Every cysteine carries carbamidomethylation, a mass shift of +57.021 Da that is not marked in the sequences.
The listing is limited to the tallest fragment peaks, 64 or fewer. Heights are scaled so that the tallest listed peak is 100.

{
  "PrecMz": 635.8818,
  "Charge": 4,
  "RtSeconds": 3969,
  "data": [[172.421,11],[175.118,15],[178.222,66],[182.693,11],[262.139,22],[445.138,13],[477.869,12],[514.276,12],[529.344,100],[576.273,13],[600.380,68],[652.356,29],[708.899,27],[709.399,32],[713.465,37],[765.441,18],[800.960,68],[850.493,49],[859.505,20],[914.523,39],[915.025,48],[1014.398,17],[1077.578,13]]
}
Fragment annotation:
mz,ion
175.12,y1 +R
529.34,y5
600.38,y6 +A
713.47,y7 +I
652.36,b12(2+)
708.90,b13(2+) +I
765.44,b14(2+) +I
800.96,b15(2+) +A
850.49,b16(2+) +V
914.52,b17(2+) +Q
709.40,b13(2+) iso1
915.03,b17(2+) iso1
Candidate peptides:
1. NSVVIRTPEGLHIIAVQIAGLIAR	90%
Modified residues: none
Molecular formula: C114H198N34O31
Theoretical neutral mass: 2539.4962 Da
Error: +0.7 ppm
Intensity explained: 72%
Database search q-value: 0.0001
Precursor neutral mass: 2539.498 Da

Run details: Origin (species): Mycolicibacterium smegmatis. Sample conditions: material: cells; genotype: ApeB-FLAG; treatment: anhydrotetracycline induction; dose: 10 ng/mL anhydrotetracycline; time: stationary phase (24 h); medium: Middlebrook 7H9 with 0.2% glycerol and 0.05% Tween 80; extract: anti-FLAG immunoprecipitation eluate. The protein sample was treated with trypsin for digestion. Recorded with HCD fragmentation (instrument: Orbitrap Fusion Lumos).